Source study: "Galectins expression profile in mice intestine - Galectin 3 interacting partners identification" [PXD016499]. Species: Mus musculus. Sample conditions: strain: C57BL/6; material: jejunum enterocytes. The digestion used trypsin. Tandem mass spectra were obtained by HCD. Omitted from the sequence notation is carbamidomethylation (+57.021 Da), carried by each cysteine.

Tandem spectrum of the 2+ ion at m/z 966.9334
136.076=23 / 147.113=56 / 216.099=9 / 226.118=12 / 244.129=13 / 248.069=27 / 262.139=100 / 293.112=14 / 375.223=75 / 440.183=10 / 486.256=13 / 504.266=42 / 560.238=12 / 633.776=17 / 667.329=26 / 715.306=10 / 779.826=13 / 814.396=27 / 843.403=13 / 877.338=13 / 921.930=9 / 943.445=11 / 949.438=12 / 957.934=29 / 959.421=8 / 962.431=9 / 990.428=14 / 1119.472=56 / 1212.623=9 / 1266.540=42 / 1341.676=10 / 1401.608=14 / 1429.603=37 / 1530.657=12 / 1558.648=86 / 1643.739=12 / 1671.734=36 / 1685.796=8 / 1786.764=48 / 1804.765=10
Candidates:
* SCSQEERIEFYELDK	0.99
PTMs: only the fixed ones
Mass error: -2.5 ppm
Matched intensity: 95%
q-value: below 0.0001
Protein match: Phosphomannomutase 2 (Pmm2, Q9Z2M7)
Protein's organism: Mus musculus
Measured neutral mass: 1931.852 Da
Labelled peaks: 147.113 y1 +K, 262.139 y2 +D, 375.223 y3 +L, 504.266 y4 +E, 667.329 y5 +Y, 814.396 y6 +F, 943.445 y7 +E, 1212.623 y9 +RI, 1341.676 y10 +E, 1685.796 y13 +SQE, 843.403 y13^2, 248.069 b2 +SC, 877.338 b7, 990.428 b8 +I, 1119.472 b9 +E, 560.238 b9^2, 1266.540 b10 +F, 633.776 b10^2, 1429.603 b11 +Y, 715.306 b11^2, 1558.648 b12 +E, 779.826 b12^2, 1671.734 b13 +L, 1786.764 b14 +D, 244.129 y2-H2O, 486.256 y4-H2O, 962.431 a8, 1401.608 a11, 1530.657 a12, 1643.739 a13, 957.934 parent-H2O^2, 216.099 internal-SQ, 293.112 internal-YE, 440.183 internal-EFY, 136.076 imm Y